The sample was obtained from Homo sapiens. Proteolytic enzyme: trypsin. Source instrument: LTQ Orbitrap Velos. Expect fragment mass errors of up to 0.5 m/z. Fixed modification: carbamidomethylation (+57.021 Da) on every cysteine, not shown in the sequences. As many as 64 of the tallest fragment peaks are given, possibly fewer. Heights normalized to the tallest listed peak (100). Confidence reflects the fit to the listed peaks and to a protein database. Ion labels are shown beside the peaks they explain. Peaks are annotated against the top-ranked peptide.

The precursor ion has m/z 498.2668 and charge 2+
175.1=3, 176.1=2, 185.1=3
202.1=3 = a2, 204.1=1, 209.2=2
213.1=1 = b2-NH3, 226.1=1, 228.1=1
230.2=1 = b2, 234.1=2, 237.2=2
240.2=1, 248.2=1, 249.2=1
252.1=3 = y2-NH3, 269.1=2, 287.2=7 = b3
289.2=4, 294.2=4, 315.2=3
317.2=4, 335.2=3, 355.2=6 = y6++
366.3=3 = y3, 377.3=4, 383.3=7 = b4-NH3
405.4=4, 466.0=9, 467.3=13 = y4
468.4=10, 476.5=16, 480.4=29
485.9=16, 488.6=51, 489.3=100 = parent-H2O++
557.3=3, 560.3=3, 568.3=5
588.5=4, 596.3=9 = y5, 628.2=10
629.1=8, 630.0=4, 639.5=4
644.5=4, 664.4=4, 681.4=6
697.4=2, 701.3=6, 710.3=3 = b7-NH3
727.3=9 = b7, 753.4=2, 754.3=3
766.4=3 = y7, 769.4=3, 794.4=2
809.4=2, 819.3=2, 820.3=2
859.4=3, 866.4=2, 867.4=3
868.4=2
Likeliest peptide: QTGIETPNK[Label:13C(6)15N(2)]
Probability correct: 0.99
Molecular formula: C35[13C]6H70N10[15N]2O16 | Theoretical neutral mass: 994.5175 Da | Intensity explained: 39% | Source protein: Nuclear pore complex protein Nup153 (NUP153, P49790) | Residues: 694-702 | Precursor neutral mass: 994.519 Da